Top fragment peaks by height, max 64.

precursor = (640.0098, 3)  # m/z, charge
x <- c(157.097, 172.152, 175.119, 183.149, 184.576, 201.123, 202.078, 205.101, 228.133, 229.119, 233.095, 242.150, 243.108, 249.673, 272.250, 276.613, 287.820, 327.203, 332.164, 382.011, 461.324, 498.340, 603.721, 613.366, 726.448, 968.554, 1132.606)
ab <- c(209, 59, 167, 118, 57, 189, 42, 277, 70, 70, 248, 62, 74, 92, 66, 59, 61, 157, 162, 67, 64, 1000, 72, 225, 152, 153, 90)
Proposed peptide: TMVINVEYNQLDPLLR, probability 0.90
Modifications: none
Calculated monoisotopic mass: 1917.0030 Da
Residues whose order the peaks leave open: T1-M2, I4-Y8, N9-Q10, P13-L15
Interpreted peaks:
  175.12 y1
  201.12 int. VE-CO
  205.10 a2
  228.13 int. IN
  229.12 int. VE
  233.10 b2
  242.15 int. QL
  243.11 int. NQ
  249.67 y4 2+
  327.20 int. VIN
  332.16 b3
  498.34 y4
  613.37 y5
  726.45 y6
  968.55 y8

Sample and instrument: The peptides come from proteins digested with trypsin. The measurements used Orbitrap Fusion as the mass spectrometer and HCD for fragmentation.